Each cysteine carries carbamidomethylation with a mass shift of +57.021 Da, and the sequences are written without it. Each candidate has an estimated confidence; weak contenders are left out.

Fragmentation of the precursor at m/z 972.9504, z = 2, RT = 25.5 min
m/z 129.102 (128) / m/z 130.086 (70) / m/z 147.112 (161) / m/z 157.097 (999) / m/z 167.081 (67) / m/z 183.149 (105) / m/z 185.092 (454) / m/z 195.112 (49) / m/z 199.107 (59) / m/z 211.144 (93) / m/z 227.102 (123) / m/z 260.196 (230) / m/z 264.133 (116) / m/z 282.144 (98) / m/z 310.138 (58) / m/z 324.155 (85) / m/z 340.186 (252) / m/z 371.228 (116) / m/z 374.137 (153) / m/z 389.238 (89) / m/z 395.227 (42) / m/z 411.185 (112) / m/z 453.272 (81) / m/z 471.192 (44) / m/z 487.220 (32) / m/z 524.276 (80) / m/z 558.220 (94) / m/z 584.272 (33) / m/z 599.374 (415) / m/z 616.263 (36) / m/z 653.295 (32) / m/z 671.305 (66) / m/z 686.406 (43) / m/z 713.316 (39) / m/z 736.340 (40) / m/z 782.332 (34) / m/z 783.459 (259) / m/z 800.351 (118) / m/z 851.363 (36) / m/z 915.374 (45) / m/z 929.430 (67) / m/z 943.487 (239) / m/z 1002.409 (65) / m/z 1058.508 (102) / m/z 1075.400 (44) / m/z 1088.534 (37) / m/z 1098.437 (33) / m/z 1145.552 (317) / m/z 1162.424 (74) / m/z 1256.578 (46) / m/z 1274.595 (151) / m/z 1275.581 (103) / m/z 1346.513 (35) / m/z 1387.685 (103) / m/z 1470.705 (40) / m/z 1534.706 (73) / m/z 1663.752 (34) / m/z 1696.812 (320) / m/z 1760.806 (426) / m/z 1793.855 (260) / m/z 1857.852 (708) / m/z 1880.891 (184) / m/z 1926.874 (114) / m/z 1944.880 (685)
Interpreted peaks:
129.102,y1-H2O
130.086,y1-NH3
147.112,y1
157.097,a2
167.081,b2-H2O
183.149,internal-PL-CO
185.092,b2
195.112,internal-PP
199.107,internal-PE-CO
211.144,internal-PL
227.102,internal-PE
260.196,y2
264.133,b3-H2O
282.144,b3
324.155,internal-PPE
340.186,internal-PLE
371.228,y3-H2O
374.137,internal-PEM[+15.9949]
389.238,y3
395.227,internal-PSPL
411.185,b4
453.272,internal-PLEL
471.192,internal-PPEM[+15.9949]
487.220,internal-PEM[+15.9949]L
558.220,b5
584.272,internal-PPEM[+15.9949]L
599.374,y5
616.263,internal-PEM[+15.9949]LE
653.295,b6-H2O
671.305,b6
686.406,y6
713.316,internal-PPEM[+15.9949]LE
782.332,b7-H2O
783.459,y7
800.351,b7
929.430,y16 2+
943.487,y8
1002.409,b9
1058.508,y9
1098.437,b10-CH4SO
1145.552,y10
1256.578,y11-H2O
1274.595,y11
1346.513,b12
1470.705,y13-CH4SO
1534.706,y13
1663.752,y14
1696.812,y15-CH4SO
1760.806,y15
1793.855,y16-CH4SO
1857.852,y16
1944.880,prec
Potential peptides: {"SPPEM[+15.9949]LESDCPSPLELK": "near certain"}
Chemical formula: C82H133N19O31S2
Monoisotopic mass: 1943.8856 Da
Cleavages seen: 15 of 16
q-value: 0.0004
Measured neutral mass: 1943.886 Da
Order not fixed by the main ion series: P13-L14

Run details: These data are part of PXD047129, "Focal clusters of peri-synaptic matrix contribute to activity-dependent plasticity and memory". Sample source (organism): Mus musculus. Digestion of the proteins employed trypsin. Instrument used: Q Exactive HF.